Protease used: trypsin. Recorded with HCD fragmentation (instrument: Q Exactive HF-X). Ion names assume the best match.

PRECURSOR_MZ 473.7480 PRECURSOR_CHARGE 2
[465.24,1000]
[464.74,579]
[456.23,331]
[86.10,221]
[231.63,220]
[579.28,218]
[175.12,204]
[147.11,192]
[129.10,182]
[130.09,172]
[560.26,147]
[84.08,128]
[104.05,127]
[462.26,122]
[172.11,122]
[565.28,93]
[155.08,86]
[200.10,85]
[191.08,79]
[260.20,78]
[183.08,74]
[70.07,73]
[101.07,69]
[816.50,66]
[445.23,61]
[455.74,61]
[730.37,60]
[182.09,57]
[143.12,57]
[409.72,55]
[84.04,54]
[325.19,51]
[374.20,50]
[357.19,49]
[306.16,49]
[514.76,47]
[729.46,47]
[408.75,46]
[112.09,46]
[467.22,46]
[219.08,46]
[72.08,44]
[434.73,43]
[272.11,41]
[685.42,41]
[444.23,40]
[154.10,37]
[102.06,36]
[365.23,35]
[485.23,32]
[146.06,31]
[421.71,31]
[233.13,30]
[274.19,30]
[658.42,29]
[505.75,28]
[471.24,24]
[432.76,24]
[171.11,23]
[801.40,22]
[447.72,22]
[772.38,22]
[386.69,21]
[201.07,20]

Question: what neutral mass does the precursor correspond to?
That works out to 945.481 Da: (m/z − 1.00728) × 2.

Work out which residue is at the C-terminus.
Arginine, symbol R.

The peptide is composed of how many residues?
Number of residues: 8.

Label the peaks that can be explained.
y1 at 175.12, y2 at 306.16, y3 at 462.26, y6^2+ at 374.20, y7^2+ at 409.72, b2 at 200.10, b5 at 485.23, b7 at 772.38, b7^2+ at 386.69, y3-17 at 445.23, y4-17 at 560.26, y6-17 at 730.37, y7-17 at 801.40, b2-18 at 182.09, b2-17 at 183.08, b5-18 at 467.22, a1 at 101.07, a2 at 172.11, prec-18^2+ at 464.74, prec-17^2+ at 465.24, GL-28 internal at 143.12, GL internal at 171.11, imm(Q-17) at 84.04, imm(L/I) at 86.10, imm(M) at 104.05, imm(R-17) at 112.09

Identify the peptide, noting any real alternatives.
QAGLDRMR (95%)

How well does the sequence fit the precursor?
The calculated m/z comes out at 473.7480, for an error of 0.0 ppm.

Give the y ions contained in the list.
y1, y2, y3, y6 and y7.

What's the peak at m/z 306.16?
m/z 306.16 corresponds to y2, i.e. the last 2 residues (MR), charge 1+.

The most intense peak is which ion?
m/z 465.24: prec-17^2+, the whole peptide after loss of ammonia.